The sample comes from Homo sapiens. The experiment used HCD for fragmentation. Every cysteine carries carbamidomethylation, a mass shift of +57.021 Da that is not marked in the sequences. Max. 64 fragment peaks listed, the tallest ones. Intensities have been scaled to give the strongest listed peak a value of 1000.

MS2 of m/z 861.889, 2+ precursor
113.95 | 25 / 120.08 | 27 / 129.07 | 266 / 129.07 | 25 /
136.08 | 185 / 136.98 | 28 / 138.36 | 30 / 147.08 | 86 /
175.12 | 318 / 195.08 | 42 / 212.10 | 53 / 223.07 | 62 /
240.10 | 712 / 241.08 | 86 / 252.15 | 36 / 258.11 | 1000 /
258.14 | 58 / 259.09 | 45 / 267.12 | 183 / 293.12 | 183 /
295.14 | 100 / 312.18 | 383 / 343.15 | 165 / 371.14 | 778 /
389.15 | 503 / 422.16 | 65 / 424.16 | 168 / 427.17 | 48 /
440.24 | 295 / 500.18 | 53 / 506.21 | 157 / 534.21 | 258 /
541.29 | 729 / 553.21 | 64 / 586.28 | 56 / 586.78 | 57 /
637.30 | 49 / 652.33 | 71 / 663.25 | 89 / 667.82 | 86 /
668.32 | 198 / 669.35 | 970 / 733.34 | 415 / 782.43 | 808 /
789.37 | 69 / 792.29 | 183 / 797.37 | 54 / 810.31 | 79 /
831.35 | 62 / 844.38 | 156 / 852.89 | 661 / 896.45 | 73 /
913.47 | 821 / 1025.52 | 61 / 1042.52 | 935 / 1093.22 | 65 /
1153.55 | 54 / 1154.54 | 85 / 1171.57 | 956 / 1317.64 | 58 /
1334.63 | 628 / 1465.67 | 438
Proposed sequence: EQMYEEMLQTQHR
Chance of being right: 0.99
Modified residues: none | Molecular formula: C71H111N21O25S2 | Share of listed intensity explained: 85% | Bond coverage: 12 of 12 | Source protein: ATP-binding cassette sub-family B member 5 (ABCB5, Q2M3G0) | Organism: Homo sapiens | Measured neutral mass: 1721.763 Da
Identified fragments: 175.12 y1 | 312.18 y2 | 440.24 y3 | 541.29 y4 | 669.35 y5 | 782.43 y6 | 913.47 y7 | 1042.52 y8 | 1171.57 y9 | 586.28 y9++ | 1334.63 y10 | 667.82 y10++ | 1465.67 y11 | 733.34 y11++ | 797.37 y12++ | 258.11 b2 | 389.15 b3 | 810.31 b6 | 896.45 y7-NH3 | 1153.55 y9-H2O | 1154.54 y9-NH3 | 240.10 b2-H2O | 241.08 b2-NH3 | 371.14 b3-H2O | 534.21 b4-H2O | 663.25 b5-H2O | 792.29 b6-H2O | 852.89 prec-H2O++ | 293.12 int. YE | 422.16 int. YEE | 424.16 int. MYE | 553.21 int. MYEE | 136.08 imm(Y) | 586.78 y9++ isotope